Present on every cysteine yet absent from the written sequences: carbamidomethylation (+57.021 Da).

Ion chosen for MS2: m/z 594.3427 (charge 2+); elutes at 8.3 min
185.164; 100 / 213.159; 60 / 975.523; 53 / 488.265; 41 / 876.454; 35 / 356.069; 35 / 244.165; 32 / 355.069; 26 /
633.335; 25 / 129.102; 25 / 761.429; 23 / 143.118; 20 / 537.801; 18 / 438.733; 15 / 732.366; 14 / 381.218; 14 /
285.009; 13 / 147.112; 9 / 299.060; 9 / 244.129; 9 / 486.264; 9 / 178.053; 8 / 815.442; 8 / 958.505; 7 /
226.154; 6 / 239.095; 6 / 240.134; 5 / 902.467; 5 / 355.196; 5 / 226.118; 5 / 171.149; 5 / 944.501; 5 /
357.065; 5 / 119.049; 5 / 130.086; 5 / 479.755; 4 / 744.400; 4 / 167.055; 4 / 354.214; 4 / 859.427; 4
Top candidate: LVVDKFNQPK
Chance of being right: 0.99
Competing matches: none found
Mods: none | Elemental formula: C55H90N14O15 | Calculated mass: 1186.6710 Da | Mass error: -0.1 ppm | Bond coverage: 8 of 9 | Species: Dictyostelium discoideum | Precursor neutral mass: 1186.671 Da
Fragment assignments: y1 147.112; y2 244.165; y4 486.264; y5 633.335; y6 761.429; y6 2+ 381.218; y7 876.454; y7 2+ 438.733; y8 975.523; y8 2+ 488.265; y9 2+ 537.801; b2 213.159; y1-H2O 129.102; y1-NH3 130.086; y2-H2O 226.154; y3-H2O 354.214; y3-NH3 355.196; y6-NH3 744.400; y7-NH3 859.427; y8-NH3 958.505; y8-NH3 2+ 479.755; a2 185.164; internal QP 226.118; internal DK 244.129

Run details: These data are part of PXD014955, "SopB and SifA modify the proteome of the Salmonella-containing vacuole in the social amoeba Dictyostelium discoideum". The study's record names Dictyostelium discoideum and Salmonella enterica subsp. enterica serovar Typhimurium str. 14028S. The study asks how the Salmonella Typhimurium effectors SopB and SifA remodel the Salmonella-containing vacuole in the amoeba Dictyostelium discoideum. Fractions enriched in the vacuoles were isolated from amoebae infected with wild-type, sopB or sifA bacteria and analysed by gel-fractionated shotgun proteomics. The sample: fraction: gel slice 3. Digestion of the proteins employed trypsin. Acquired on Q Exactive with HCD.